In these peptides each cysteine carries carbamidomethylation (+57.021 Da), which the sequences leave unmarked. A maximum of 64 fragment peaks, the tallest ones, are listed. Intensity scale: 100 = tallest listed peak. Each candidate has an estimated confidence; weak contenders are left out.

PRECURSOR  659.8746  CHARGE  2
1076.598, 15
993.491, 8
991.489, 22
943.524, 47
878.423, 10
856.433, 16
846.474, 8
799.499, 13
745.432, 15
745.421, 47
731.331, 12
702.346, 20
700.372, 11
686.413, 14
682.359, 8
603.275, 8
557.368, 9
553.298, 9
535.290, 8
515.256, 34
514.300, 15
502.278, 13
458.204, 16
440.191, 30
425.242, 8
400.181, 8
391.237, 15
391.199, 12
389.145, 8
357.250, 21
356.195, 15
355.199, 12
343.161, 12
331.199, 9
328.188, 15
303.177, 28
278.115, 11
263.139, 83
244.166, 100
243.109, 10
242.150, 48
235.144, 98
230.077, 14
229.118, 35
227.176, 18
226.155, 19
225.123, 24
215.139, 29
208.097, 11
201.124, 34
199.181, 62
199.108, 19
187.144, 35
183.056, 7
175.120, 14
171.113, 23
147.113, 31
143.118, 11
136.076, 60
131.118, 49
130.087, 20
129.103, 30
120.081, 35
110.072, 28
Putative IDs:
  YVIPTPTGVFPK (confidence 0.99)
Theoretical neutral mass: 1317.7333 Da; Error: +1.0 ppm; Explained intensity: 40%; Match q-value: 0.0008; Neutral mass: 1317.735 Da; Order not shown by the fragments: Y1-V2, P6-V9
Identified fragments:
1076.598, 15 ?
993.491, 8 ?
991.489, 22 ?
943.524, 47 y9
878.423, 10 ?
856.433, 16 ?
846.474, 8 y8
799.499, 13 ?
745.432, 15 ?
745.421, 47 y7
731.331, 12 ?
702.346, 20 ?
700.372, 11 ?
686.413, 14 ?
682.359, 8 ?
603.275, 8 ?
557.368, 9 ?
553.298, 9 internal-PTPTGV
535.290, 8 ?
515.256, 34 ?
514.300, 15 ?
502.278, 13 ?
458.204, 16 ?
440.191, 30 ?
425.242, 8 ?
400.181, 8 ?
391.237, 15 y3
391.199, 12 ?
389.145, 8 ?
357.250, 21 ?
356.195, 15 ?
355.199, 12 internal-PTGV
343.161, 12 ?
331.199, 9 ?
328.188, 15 ?
303.177, 28 ?
278.115, 11 ?
263.139, 83 b2
244.166, 100 y2
243.109, 10 ?
242.150, 48 ?
235.144, 98 a2
230.077, 14 ?
229.118, 35 ?
227.176, 18 ?
226.155, 19 y2-H2O
225.123, 24 ?
215.139, 29 ?
208.097, 11 ?
201.124, 34 ?
199.181, 62 ?
199.108, 19 ?
187.144, 35 ?
183.056, 7 ?
175.120, 14 ?
171.113, 23 ?
147.113, 31 y1
143.118, 11 ?
136.076, 60 Y immonium
131.118, 49 ?
130.087, 20 y1-NH3
129.103, 30 y1-H2O
120.081, 35 F immonium
110.072, 28 ?

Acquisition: The study covers Spodoptera frugiperda and Trichoplusia ni. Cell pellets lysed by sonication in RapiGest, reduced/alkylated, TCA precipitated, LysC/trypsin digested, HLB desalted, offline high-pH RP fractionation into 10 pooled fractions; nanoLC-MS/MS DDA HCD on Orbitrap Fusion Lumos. Experimental condition: strain: Sf21; material: cells; extract: tryptic peptides, high pH reversed-phase prefractionated; method: MaxQuant Andromeda peak list, HCD FTMS. enzyme=trypsin. Fragments with a clear isotope pattern were recalculated as singly charged ions.